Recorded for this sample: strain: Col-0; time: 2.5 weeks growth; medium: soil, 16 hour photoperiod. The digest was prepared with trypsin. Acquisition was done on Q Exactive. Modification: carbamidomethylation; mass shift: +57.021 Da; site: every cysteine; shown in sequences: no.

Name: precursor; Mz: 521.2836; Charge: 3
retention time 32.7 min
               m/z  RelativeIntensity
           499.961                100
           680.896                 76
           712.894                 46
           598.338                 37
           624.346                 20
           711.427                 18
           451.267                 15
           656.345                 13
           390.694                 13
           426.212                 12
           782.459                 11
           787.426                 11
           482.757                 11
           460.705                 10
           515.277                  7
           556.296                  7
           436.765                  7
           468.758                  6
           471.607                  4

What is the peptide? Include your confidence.
HLRPEM[Oxidation]ALFYLR, probability 0.99

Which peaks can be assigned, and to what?
b6(2+) = 390.694, b7(2+) = 426.212, y3 = 451.267, b8(2+) = 482.757, prec-H2O(3+) = 515.277, b9(2+) = 556.296, y4 = 598.338, y10-CH4SO(2+) = 624.346, y10(2+) = 656.345, y11-CH4SO(2+) = 680.896, y5 = 711.427, y11(2+) = 712.894, y6 = 782.459, b7-CH4SO = 787.426

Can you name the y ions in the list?
y3, y4, y5, y6, y10 and y11.

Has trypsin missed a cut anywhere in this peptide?
The peptide contains none.

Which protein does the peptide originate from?
3-isopropylmalate dehydrogenase 1, chloroplastic (IMDH1, Q9FMT1), residues 129 to 140; the same sequence is also encoded elsewhere (other genes: 1).

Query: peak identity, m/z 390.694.
You are looking at b6(2+) at m/z 390.694, which corresponds to the first 6 residues (HLRPEM), charge 2+.